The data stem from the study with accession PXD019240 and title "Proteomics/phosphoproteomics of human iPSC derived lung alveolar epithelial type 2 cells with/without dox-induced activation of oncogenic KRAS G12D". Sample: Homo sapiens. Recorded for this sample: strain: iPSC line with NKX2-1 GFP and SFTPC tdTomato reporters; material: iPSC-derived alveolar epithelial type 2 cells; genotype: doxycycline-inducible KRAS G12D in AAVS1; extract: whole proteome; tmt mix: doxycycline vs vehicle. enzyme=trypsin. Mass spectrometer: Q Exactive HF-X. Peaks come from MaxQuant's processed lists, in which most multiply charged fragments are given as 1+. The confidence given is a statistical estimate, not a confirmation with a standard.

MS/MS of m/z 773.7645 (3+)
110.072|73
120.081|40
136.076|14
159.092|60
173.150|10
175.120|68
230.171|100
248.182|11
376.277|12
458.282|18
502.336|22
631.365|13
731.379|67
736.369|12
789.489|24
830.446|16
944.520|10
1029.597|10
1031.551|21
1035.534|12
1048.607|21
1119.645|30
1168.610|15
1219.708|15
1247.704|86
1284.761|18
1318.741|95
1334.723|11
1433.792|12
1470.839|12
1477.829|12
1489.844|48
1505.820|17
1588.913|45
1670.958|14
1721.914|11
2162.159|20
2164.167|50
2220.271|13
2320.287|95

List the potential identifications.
{"[TMT6plex]-K[Succinyl]GTDVPK[TMT6plex]WISIMTER": "90%"}

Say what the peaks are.
imm. W = 159.092, y1 = 175.120, whole tag = 230.171, b1 = 458.282, b4 = 731.379, y6 = 736.369, b5 = 830.446, y8 = 1035.534, b7 = 1284.761, b8 = 1470.839, y10 = 1489.844, y11 = 1588.913, b10 = 1670.958

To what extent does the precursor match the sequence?
With a calculated m/z of 773.7643, the error comes to +0.3 ppm.

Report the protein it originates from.
Annexin A2 (ANXA2, P07355), residues 206 to 220 (not unique: other genes encoding it, 1).

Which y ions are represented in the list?
y1, y6, y8, y10 and y11.